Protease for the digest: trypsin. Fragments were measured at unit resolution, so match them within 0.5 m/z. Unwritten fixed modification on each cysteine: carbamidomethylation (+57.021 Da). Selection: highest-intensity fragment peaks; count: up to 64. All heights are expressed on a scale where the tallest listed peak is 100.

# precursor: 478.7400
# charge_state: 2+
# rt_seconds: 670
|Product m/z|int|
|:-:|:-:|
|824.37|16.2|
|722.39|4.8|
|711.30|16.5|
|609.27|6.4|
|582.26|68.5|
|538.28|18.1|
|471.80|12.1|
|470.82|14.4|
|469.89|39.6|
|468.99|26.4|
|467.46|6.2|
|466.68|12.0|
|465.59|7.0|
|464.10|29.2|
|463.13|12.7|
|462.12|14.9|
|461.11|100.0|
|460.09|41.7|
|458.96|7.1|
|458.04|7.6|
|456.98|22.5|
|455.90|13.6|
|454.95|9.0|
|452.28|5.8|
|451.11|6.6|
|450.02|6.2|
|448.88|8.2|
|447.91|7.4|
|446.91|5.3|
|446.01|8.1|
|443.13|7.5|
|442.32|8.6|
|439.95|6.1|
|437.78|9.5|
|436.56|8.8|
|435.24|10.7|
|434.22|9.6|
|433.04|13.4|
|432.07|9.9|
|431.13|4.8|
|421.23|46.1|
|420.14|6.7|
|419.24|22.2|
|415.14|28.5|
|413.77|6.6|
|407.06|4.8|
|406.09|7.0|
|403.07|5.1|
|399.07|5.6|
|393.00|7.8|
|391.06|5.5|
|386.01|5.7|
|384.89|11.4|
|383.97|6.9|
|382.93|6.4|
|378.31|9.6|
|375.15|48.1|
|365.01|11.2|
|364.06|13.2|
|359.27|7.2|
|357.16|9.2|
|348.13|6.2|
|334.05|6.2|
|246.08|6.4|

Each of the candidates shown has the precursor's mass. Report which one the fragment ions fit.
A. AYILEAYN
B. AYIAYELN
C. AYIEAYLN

Candidate B, AYIAYELN. Ion matches (b and y): 5 for A, 10 for B and 6 for C.

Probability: 99%
Fragment assignments: 582.26 [b5], 375.15 [y3], 469.89 [parent-H2O 2+], 419.24 [b4], 538.28 [y4], 711.30 [b6], 824.37 [b7], 357.16 [y3-H2O], 420.14 [b4 iso1], 246.08 [y2], 609.27 [y5], 348.13 [b3], 722.39 [y6]